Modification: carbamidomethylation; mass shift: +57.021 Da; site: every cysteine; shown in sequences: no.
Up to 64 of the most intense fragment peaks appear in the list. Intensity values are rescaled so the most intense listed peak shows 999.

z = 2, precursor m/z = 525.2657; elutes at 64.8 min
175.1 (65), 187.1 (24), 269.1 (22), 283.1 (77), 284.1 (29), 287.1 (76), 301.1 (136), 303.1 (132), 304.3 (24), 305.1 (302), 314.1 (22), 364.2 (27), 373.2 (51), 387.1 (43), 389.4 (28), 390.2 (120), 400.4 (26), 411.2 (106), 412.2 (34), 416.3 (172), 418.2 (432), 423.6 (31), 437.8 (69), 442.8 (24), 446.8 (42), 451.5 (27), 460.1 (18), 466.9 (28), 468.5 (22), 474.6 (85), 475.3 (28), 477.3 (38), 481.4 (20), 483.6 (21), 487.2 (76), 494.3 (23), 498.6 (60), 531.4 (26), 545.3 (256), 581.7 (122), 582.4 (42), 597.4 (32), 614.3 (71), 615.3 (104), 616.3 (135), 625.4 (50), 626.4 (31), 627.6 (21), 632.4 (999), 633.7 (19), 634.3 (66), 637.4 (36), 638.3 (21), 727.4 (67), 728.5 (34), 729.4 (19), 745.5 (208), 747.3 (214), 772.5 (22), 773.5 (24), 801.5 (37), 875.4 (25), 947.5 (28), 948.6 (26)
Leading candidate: (fo)-EFLSELQR - 90%
Formula: C46H72N12O16
Theoretical neutral mass: 1048.5189 Da
Explained intensity: 68%
Bonds covered: 7 of 7
Neutral mass: 1048.517 Da
Residues the ladder does not order: none
Peak identities:
175.1 65 y1
187.1 24 ?
269.1 22 ?
283.1 77 ?
284.1 29 ?
287.1 76 b2-H2O
301.1 136 ?
303.1 132 y2
304.3 24 ?
305.1 302 b2
314.1 22 ?
364.2 27 ?
373.2 51 y6 2+
387.1 43 ?
389.4 28 ?
390.2 120 a3
400.4 26 ?
411.2 106 ?
412.2 34 ?
416.3 172 y3
418.2 432 b3
423.6 31 ?
437.8 69 ?
442.8 24 ?
446.8 42 y7 2+
451.5 27 ?
460.1 18 ?
466.9 28 ?
468.5 22 ?
474.6 85 ?
475.3 28 ?
477.3 38 ?
481.4 20 ?
483.6 21 ?
487.2 76 b4-H2O
494.3 23 ?
498.6 60 ?
531.4 26 ?
545.3 256 y4
581.7 122 ?
582.4 42 ?
597.4 32 ?
614.3 71 y5-H2O
615.3 104 y5-NH3
616.3 135 b5-H2O
625.4 50 ?
626.4 31 ?
627.6 21 ?
632.4 999 y5
633.7 19 ?
634.3 66 b5
637.4 36 ?
638.3 21 ?
727.4 67 y6-H2O
728.5 34 ?
729.4 19 ?
745.5 208 y6
747.3 214 b6
772.5 22 ?
773.5 24 ?
801.5 37 ?
875.4 25 b7
947.5 28 ?
948.6 26 ?

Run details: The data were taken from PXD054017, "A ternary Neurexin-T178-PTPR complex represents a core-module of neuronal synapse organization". Species listed for the study: Mus musculus and Rattus norvegicus. Sample conditions: material: brain membrane fraction; treatment: affinity purification with anti-TAFA2; method: Orbitrap Elite, CID top10. Digestion: trypsin. For these spectra the fragmentation method was CID. The fragment scans are low resolution (about ±0.5 m/z).